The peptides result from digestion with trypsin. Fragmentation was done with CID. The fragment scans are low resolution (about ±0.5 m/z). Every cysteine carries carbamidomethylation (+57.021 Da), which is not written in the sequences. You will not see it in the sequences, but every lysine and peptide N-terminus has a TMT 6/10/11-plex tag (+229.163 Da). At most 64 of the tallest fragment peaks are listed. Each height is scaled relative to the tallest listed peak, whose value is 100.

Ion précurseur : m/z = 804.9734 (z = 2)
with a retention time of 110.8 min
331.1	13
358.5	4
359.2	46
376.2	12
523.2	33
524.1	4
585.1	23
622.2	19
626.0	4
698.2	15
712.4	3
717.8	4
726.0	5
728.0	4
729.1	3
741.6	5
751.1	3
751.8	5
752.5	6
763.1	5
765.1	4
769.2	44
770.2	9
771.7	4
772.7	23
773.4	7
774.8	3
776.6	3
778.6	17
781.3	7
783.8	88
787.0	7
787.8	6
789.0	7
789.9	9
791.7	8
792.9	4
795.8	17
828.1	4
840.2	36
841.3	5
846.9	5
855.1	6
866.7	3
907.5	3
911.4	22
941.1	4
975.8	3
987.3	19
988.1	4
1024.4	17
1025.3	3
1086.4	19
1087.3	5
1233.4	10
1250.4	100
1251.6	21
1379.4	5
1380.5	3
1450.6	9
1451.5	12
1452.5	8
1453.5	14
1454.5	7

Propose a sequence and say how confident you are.
EPELAAFVFK [secure]

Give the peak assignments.
y9 1250.4, b1 359.2, b5 or y4 769.2, y5 or b6 840.2, y2 523.2, b3 585.1, y6 911.4, y9 iso1 1251.6, y3 622.2, b8 1086.4, b7 987.3, precursor-H2O++ 795.8, y7 1024.4, b4 698.2, a1 331.1, y1 376.2, b9 1233.4, b8 iso1 1087.3, y2 iso1 524.1, b7 iso1 988.1, y7 iso1 1025.3

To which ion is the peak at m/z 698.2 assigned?
m/z 698.2 is identified as b4, representing the first 4 residues (EPEL), charge 1+.